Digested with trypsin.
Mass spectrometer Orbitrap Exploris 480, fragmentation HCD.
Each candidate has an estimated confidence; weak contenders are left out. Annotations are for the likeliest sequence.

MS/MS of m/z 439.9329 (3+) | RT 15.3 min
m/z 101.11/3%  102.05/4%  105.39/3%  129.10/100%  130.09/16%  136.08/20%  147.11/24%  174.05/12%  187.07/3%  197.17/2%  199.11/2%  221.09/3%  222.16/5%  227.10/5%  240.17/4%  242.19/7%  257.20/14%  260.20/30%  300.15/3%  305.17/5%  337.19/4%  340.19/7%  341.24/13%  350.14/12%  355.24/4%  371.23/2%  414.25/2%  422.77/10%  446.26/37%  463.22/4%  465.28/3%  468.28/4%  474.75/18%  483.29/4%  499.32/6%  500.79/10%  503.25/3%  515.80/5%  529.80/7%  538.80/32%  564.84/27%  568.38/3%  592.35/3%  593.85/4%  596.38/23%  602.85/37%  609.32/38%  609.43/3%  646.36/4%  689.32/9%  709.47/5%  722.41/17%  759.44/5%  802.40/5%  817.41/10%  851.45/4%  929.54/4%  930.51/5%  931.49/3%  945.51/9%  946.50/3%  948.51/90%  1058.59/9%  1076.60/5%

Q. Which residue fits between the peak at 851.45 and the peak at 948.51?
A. Measured gap 97.06 versus residue mass 97.05: a match to proline (P).

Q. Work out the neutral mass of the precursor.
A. It comes to 1316.777 Da, via (m/z − 1.00728) × 3.

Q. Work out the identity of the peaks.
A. 147.11 = y1 | 260.20 = y2 | 446.26 = y4 | 609.32 = y5 | 305.17 = y5++ | 722.41 = y6 | 851.45 = y7 | 948.51 = y8 | 474.75 = y8++ | 1076.60 = y9 | 538.80 = y9++ | 602.85 = y10++ | 242.19 = b2 | 596.38 = b5 | 709.47 = b6 | 355.24 = b6++ | 929.54 = b8 | 465.28 = b8++ | 1058.59 = b9 | 529.80 = b9++ | 129.10 = y1-H2O | 130.09 = y1-NH3 | 371.23 = y3-H2O | 593.85 = y10-H2O++ | 187.07 = GE internal | 199.11 = PE-CO internal | 221.09 = YG internal | 227.10 = PE internal | 257.20 = KK internal | 300.15 = GEI internal | 340.19 = PEL internal | 350.14 = YGE internal | 468.28 = KPEL internal | 483.29 = KKPE internal | 503.25 = PELY internal | 101.11 = Imm-K | 102.05 = Imm-E | 136.08 = Imm-Y

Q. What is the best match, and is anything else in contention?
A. IKKPELYGEIK
Assignment confidence: high

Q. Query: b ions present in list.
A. b2, b5, b6, b8 and b9.